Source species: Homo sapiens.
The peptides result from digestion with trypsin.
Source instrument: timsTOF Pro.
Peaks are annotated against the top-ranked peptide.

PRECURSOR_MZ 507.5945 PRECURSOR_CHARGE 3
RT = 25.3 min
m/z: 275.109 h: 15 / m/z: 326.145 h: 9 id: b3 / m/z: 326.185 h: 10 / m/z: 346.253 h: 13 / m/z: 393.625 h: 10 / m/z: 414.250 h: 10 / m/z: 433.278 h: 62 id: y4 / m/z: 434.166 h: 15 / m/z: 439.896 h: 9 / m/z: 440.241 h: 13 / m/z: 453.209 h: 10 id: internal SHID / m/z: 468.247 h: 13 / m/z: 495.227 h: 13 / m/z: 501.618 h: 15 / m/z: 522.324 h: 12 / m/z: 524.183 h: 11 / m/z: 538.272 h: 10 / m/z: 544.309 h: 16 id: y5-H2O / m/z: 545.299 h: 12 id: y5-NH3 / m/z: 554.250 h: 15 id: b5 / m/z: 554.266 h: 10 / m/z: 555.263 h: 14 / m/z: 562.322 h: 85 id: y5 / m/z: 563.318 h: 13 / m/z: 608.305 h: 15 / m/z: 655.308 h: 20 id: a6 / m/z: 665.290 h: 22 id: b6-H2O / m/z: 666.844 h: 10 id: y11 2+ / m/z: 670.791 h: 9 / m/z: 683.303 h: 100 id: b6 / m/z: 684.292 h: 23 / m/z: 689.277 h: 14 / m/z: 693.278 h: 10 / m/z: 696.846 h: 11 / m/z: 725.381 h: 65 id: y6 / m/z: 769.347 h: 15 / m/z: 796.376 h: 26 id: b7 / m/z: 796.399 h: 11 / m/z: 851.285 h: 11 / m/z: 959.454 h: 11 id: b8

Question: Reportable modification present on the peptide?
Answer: None.

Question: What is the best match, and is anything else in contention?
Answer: TSHIDELYESAKK
How sure: confident, 99%
Other contenders: none

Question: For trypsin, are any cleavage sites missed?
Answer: 1 altogether: after K12.